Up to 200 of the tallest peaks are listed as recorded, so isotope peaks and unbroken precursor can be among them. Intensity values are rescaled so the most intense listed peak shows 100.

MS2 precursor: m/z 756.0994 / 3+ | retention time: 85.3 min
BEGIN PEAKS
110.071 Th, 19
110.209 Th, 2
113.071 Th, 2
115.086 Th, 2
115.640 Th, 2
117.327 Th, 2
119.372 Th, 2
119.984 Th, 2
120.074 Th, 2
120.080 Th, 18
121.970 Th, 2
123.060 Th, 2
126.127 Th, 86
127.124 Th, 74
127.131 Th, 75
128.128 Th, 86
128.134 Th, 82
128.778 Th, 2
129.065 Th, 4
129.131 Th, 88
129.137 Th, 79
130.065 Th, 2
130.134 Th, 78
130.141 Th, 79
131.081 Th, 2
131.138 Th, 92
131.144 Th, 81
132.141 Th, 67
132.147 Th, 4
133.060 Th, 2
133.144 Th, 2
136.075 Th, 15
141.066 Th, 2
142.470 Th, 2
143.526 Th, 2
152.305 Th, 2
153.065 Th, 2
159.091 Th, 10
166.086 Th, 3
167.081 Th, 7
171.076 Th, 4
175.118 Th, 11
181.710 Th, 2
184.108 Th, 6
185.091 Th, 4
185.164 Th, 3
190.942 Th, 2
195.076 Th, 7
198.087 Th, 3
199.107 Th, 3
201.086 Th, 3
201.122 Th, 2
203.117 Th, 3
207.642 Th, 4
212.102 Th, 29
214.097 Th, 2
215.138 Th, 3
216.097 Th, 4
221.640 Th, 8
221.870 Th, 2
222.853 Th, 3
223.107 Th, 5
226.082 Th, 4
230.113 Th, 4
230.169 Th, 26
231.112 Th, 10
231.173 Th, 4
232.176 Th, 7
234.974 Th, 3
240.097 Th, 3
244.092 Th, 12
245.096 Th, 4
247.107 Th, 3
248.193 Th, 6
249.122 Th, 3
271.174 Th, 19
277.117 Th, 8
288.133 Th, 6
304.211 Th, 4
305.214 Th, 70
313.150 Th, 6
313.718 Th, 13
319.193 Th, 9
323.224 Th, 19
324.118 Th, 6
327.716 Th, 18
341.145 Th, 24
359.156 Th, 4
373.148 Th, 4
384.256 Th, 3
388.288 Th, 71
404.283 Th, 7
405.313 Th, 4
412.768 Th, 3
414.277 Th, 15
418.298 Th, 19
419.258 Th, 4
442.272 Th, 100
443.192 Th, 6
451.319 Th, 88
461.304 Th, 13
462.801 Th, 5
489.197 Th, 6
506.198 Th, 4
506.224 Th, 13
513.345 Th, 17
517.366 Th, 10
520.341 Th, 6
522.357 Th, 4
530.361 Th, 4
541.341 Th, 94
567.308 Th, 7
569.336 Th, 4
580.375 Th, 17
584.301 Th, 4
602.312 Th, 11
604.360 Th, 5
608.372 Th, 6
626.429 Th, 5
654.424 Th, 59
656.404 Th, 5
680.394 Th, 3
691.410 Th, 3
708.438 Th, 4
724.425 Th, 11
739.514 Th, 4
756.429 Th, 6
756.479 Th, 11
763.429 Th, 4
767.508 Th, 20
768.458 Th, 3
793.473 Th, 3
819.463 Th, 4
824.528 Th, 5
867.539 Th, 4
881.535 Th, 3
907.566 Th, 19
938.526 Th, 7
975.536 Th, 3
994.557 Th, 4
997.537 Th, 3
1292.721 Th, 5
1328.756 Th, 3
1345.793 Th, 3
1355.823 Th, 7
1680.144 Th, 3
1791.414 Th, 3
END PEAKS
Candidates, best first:
1. [+304.2071]-HVILGTQQFK[+304.2071]PNEF [99%]
Formula: C93[13C]14H166N22[15N]4O27
Calculated mass: 2265.2767 Da
Precursor mass error: -0.1 ppm
Explained intensity: 68%
Bond coverage: 8 of 13
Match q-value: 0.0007
Species: Mus musculus
Peptide ends: one end was not made by the enzyme
Order not fixed by the main ion series: T6-F9, P11-E13
Annotated peaks: 442.272 [b1]; 541.341 [b2]; 131.138 [reporter]; 129.131 [reporter]; 126.127 [reporter]; 128.128 [reporter]; 128.134 [reporter]; 131.144 [reporter]; 130.141 [reporter]; 129.137 [reporter]; 130.134 [reporter]; 127.131 [reporter]; 127.124 [reporter]; 305.214 [intact tag]; 132.141 [reporter]; 654.424 [b3]; 341.145 [internal PNE]; 767.508 [b4]; 907.566 [b6-H2O]; 110.071 [Imm-H]; 271.174 [b2++]; 327.716 [b3++]; 120.080 [Imm-F]; 513.345 [a2]; 414.277 [a1]; 506.224 [y4]; 221.640 [b1++]; 277.117 [y2-H2O]; 938.526 [y5]; 489.197 [y4-NH3]; 626.429 [a3]; 824.528 [b5]; 708.438 [internal QFK[+304.2071]]; 739.514 [a4]; 132.147 [reporter]; 1328.756 [b9]; 412.768 [b5++]; 166.086 [y1]; 384.256 [b4++]; 133.144 [reporter]

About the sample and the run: Organism(s): Mus musculus. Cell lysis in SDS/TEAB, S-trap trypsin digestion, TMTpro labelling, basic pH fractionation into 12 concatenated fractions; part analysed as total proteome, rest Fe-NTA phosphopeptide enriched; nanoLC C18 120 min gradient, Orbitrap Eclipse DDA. Conditions of this sample: material: chondrocytes; extract: total protein (unenriched); fraction: 03. The peptides result from digestion with trypsin.